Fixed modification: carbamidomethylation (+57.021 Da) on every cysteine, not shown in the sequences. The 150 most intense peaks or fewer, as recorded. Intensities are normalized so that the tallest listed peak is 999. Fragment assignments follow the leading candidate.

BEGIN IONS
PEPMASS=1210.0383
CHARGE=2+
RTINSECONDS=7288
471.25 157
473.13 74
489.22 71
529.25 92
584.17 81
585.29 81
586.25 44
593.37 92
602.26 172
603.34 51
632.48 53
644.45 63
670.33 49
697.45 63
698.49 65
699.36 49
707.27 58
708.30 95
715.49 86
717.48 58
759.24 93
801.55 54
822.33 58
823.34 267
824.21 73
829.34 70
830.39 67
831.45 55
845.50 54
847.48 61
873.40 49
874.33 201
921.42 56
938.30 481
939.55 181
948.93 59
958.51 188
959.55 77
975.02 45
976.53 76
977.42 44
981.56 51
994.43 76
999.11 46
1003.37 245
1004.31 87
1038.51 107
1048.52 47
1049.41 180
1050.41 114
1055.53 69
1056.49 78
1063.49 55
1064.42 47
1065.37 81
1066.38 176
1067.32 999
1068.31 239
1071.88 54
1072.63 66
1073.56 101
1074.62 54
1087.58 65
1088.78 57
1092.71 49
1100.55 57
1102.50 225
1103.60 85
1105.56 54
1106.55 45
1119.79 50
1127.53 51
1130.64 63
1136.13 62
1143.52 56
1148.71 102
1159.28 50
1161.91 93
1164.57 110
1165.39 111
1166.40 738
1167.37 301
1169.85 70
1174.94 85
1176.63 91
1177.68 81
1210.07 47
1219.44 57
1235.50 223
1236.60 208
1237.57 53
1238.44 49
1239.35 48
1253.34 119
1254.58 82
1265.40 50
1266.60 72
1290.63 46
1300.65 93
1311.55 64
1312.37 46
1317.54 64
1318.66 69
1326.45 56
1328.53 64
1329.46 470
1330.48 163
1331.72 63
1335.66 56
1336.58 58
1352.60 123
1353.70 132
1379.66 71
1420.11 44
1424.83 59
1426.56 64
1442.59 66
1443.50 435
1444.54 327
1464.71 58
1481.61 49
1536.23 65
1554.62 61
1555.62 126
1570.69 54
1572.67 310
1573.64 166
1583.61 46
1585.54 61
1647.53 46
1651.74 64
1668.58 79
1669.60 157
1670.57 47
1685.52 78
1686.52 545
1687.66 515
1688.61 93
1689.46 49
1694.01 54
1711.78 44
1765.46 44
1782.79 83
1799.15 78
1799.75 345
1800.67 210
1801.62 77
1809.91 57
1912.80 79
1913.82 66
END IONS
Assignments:
  593.37 y4
  708.30 y5 +D
  823.34 y6 +D
  938.30 y7 +D
  1067.32 y8 +E
  1166.40 y9 +V
  584.17 y9^2
  1329.46 y10 +Y
  1443.50 y11 +N
  1572.67 y12 +E
  1686.52 y13 +N
  1799.75 y14 +L
  847.48 b7
  976.53 b8 +E
  1352.60 b11 +NYV
  1481.61 b12 +E
  1711.78 b14 +DD
  1049.41 y8-H2O
  1311.55 y10-H2O
  1426.56 y11-NH3
  1554.62 y12-H2O
  1555.62 y12-NH3
  1668.58 y13-H2O
  1669.60 y13-NH3
  489.22 b4-H2O
  602.26 b5-H2O
  715.49 b6-H2O
  829.34 b7-H2O
  958.51 b8-H2O
  1235.50 b10-H2O
  1335.66 b11-NH3
  1464.71 b12-NH3
  603.34 b5-H2O isotope
  824.21 y6 isotope
  977.42 b8 isotope
  1050.41 y8-H2O isotope
  1068.31 y8 isotope
  1167.37 y9 isotope
  1236.60 b10-H2O isotope
  1330.48 y10 isotope
  1336.58 b11-NH3 isotope
  1444.54 y11 isotope
  1573.64 y12 isotope
  1670.57 y13-NH3 isotope
  1687.66 y13 isotope
  1800.67 y14 isotope
Match: ELYTLLNENYVEDDDNM[Oxidation]FR[Label:13C(6)15N(4)] - very strong
Modified residues: oxidation on M17 and a heavy SILAC label on R19
Molecular formula: C98[13C]6H153N21[15N]4O39S
Theoretical neutral mass: 2418.0561 Da
Precursor mass error: +2.5 ppm
Backbone bonds with an ion: 11 of 18
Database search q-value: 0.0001
Neutral mass: 2418.062 Da

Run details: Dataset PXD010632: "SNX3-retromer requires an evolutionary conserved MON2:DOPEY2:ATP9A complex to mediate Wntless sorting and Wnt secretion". Sample organism: Homo sapiens. Recorded for this sample: strain: RPE-1; material: cell lysate; extract: GFP nanotrap immunoprecipitation; silac channels: GFP (light), GFP-SNX3 (medium), GFP-SNX12 (heavy). The proteins had been digested by trypsin. Recorded with CID fragmentation (instrument: LTQ Orbitrap Velos). Fragment masses are of low resolution, good to about 0.5 m/z.